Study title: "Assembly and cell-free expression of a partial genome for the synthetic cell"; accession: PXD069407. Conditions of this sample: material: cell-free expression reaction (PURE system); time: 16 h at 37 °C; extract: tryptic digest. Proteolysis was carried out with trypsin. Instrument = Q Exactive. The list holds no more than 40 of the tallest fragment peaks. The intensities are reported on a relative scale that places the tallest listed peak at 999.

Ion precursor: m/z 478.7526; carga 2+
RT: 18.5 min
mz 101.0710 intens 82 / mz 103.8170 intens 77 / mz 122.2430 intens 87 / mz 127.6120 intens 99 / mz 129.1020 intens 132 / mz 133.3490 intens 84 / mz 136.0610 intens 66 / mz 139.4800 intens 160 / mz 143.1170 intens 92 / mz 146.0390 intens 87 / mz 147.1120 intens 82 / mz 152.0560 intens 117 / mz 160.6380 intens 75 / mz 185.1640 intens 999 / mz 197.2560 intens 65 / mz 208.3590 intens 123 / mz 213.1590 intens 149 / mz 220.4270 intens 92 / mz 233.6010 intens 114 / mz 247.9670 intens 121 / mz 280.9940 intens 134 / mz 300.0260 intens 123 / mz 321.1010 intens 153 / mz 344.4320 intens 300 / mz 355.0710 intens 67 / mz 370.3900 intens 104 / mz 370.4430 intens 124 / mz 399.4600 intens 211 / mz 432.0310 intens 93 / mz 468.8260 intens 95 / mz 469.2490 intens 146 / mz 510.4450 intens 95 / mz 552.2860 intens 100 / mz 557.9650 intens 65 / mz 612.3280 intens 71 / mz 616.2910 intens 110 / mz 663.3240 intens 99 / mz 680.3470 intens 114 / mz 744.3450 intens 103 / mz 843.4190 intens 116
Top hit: IVQM(+15.99)HANK
Assignment confidence: 99%
Alternatives: none
Molecular formula: C40H69N13O12S | Calculated mass: 955.4909 Da | Mass error: -0.3 ppm | Bonds covered: 5 of 7 | Observed mass: 955.491 Da
Annotated peaks: Imm-Q 101.07, y1-H2O 129.10, y1 147.11, a2 185.16, b2 213.16, y4 469.25, y5-CH4SO 552.29, y5 616.29, y6-CH4SO 680.35, y6 744.35, y7 843.42